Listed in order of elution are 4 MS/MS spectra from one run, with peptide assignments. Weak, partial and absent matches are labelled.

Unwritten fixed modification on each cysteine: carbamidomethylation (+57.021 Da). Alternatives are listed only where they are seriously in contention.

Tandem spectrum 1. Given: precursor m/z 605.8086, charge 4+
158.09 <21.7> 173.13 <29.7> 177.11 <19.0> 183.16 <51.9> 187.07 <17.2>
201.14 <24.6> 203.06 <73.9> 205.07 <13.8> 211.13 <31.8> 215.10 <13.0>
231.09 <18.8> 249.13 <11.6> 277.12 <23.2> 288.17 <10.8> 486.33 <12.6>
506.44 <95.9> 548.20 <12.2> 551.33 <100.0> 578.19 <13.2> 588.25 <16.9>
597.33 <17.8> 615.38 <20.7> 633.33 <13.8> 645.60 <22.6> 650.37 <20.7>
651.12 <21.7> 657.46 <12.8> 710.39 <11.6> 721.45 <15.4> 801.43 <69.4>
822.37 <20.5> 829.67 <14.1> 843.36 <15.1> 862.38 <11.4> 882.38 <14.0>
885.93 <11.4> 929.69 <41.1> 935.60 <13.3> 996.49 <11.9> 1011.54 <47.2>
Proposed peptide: MVGFQSLQDDPKLVHYMNVAK (good, 90%)
Error: +1.0 ppm | Matched intensity: 25%
Ion assignments: 203.06 a2, 929.69 y16^2+, 201.14 y2-17, 650.37 b6 or y11^2+, 231.09 b2, 721.45 b13-18^2+, 829.67 y14^2+, 633.33 b6-17, 885.93 y15^2+, 862.38 y7, 288.17 b3

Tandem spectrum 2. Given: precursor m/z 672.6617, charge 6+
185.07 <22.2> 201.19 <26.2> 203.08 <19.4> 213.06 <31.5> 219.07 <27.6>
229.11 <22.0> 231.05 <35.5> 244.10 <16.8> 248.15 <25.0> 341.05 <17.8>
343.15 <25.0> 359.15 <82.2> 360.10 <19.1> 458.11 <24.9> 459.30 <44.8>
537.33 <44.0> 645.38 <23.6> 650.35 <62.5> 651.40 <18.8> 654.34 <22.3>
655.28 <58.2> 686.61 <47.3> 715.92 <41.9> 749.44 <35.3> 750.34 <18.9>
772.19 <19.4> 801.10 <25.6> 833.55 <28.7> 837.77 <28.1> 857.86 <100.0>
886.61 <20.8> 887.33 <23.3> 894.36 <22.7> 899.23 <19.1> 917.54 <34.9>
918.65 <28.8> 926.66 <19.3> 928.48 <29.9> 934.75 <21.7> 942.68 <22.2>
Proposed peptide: DDQVFPMNPPKYDKIEDMAMMTHLHEPAVLYNLK (good, 90%)
Error: +3.2 ppm | Matched intensity: 44%
Ion assignments: 359.15 b3, 650.35 y5, 459.30 y8^2+, 537.33 y4, 231.05 b2, 749.44 y6, 917.54 y8, 213.06 b2-18, 833.55 y14^2+, 458.11 b4, 934.75 y16^2+, 203.08 a2, 360.10 b3 iso1, 899.23 y15^2+, 750.34 y6 iso1, 651.40 y5 iso1, 341.05 b3-18

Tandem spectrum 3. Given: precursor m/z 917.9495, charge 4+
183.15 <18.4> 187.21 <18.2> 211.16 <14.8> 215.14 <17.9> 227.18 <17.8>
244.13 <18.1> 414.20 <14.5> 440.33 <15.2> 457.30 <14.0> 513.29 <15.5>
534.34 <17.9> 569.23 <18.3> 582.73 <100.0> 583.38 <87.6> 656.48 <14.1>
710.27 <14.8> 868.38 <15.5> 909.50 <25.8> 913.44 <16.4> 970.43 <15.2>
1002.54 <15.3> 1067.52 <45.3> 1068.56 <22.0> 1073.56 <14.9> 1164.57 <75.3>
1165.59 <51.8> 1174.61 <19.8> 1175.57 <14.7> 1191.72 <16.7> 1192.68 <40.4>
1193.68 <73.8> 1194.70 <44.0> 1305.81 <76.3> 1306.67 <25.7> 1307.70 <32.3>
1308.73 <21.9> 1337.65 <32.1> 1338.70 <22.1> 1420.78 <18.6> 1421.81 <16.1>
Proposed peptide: AMAINAAGIGPPSEPSDPEVAGDPIFPPGPPSCPEVK (tentative, 60%); alternatively none of these (tentative, 40%)
Ion assignments: 582.73 y11^2+, 1164.57 y11, 1165.59 y11 iso1, 1067.52 y10, 1068.56 y10 iso1, 534.34 y10^2+, 913.44 y8, 970.43 y9, 656.48 y12^2+, 457.30 y8^2+

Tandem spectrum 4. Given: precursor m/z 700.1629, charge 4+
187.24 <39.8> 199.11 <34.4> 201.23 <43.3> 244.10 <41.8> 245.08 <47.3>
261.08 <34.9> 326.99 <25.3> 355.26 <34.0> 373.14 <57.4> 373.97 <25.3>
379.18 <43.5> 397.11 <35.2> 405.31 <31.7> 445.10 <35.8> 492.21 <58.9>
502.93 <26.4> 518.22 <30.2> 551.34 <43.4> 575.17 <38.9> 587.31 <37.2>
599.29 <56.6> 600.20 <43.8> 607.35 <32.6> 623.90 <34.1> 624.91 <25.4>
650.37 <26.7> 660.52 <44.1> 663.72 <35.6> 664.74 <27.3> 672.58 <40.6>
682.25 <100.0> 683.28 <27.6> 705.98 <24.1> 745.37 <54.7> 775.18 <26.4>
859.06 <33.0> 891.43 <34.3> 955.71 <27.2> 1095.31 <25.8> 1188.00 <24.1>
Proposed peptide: DIPAPSPPLPLLSGVPPPPPLPPPPPIK (good, 90%)
Error: +1.1 ppm | Matched intensity: 26%
Ion assignments: 373.14 y7^2+, 745.37 y7, 551.34 y5, 201.23 a2, 672.58 y13^2+, 397.11 b4, 623.90 y12^2+, 955.71 y19^2+ or y9, 650.37 a7 or b13^2+, 775.18 b8

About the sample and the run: The analysed material came from Homo sapiens. Label-free proteomic profiling of healthy human skeletal muscle biopsies from two groups, to describe molecular differences in muscle under physiological conditions. The proteomes of the two groups were compared as part of a combined morphological, transcriptomic and proteomic study. The proteins were cleaved with trypsin. Fragmentation was carried out by HCD, with Orbitrap Fusion Lumos as the instrument. Fragment masses are of low resolution, good to about 0.5 m/z.